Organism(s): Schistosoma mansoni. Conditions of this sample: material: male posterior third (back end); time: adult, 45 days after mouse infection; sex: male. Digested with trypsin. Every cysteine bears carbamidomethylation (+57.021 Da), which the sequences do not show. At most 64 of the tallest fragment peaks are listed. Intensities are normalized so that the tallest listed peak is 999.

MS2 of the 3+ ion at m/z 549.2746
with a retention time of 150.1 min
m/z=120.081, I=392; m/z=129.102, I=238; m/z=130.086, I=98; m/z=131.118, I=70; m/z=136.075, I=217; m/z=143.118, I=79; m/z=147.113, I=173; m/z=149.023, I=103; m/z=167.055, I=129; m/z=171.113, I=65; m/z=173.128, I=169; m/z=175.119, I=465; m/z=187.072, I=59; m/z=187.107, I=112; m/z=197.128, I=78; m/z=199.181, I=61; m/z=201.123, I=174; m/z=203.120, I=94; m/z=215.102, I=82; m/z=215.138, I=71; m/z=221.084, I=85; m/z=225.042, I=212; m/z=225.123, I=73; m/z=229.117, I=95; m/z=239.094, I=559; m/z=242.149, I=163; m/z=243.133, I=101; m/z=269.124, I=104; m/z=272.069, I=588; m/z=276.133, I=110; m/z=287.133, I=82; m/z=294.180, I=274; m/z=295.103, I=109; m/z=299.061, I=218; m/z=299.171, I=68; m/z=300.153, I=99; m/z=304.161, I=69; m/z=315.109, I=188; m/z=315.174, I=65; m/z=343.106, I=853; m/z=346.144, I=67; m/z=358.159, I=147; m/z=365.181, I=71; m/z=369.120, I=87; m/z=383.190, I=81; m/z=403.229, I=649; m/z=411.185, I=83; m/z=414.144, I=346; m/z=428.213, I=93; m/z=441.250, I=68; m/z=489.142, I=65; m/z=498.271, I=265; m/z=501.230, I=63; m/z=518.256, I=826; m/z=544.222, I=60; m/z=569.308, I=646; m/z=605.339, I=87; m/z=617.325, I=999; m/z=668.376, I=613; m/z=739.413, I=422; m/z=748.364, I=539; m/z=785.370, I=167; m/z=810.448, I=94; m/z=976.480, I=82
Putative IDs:
1) LQGELEDLMVDVER 0.99
Mods: none; Bond coverage: 11 of 13; Neutral mass: 1644.802 Da; Stretches of unproven order: L1-Q2, L5-E6
Annotated peaks: 175.12 = y1, 304.16 = y2, 403.23 = y3, 518.26 = y4, 617.33 = y5, 748.36 = y6, 976.48 = y8, 242.15 = b2, 299.17 = b3, 428.21 = b4, 785.37 = b7, 287.13 = y2-NH3, 501.23 = y4-NH3, 225.12 = b2-NH3, 411.19 = b4-NH3, 300.15 = internal GEL, 346.14 = internal MVD, 358.16 = internal LED